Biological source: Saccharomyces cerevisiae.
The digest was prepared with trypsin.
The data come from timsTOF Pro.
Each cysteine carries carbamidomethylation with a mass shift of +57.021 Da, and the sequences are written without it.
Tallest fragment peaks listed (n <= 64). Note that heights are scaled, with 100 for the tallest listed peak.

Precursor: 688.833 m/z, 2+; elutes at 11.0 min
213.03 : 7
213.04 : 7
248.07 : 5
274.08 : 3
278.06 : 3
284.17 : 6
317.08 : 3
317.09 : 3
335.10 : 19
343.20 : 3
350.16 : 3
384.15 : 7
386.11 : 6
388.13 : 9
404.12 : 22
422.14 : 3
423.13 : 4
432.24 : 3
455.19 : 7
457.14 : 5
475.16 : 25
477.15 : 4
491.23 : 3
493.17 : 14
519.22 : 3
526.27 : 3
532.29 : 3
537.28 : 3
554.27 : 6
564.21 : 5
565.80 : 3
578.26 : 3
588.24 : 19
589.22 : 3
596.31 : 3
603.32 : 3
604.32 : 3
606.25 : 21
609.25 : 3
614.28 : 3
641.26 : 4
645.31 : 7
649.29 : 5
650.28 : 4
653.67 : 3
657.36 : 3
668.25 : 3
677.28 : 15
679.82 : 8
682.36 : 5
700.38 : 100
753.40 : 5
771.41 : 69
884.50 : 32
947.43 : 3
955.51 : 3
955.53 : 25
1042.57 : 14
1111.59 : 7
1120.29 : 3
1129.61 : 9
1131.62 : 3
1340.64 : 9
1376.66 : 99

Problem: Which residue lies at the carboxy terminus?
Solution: Lysine (K)

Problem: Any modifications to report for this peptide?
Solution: No modification to report.

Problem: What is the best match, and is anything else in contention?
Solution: SCSSALAPATFHK
Estimated confidence: very high, 99%

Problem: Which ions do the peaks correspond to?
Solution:
- b2, 248.07
- y2, 284.17
- b3-18, 317.09
- b3, 335.10
- b4-18, 404.12
- b4, 422.14
- b5-18, 475.16
- b5, 493.17
- y4, 532.29
- PATFH internal, 554.27
- a6, 578.26
- b6-18, 588.24
- y5, 603.32
- b6, 606.25
- y12^2, 645.31
- prec-18^2, 679.82
- y6-18, 682.36
- y6, 700.38
- y7-18, 753.40
- y7, 771.41
- y8, 884.50
- y9, 955.53
- y10, 1042.57
- y11-18, 1111.59
- y11, 1129.61
- prec, 1376.66

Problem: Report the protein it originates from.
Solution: Oxalate--CoA ligase (PCS60, P38137), residues 309 to 321.

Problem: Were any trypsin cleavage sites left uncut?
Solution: No.

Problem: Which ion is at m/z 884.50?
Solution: That's y8 at m/z 884.50, in other words the last 8 residues (LAPATFHK), charge 1+.

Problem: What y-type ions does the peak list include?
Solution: y2, y4, y5, y6, y7, y8, y9, y10, y11 and y12.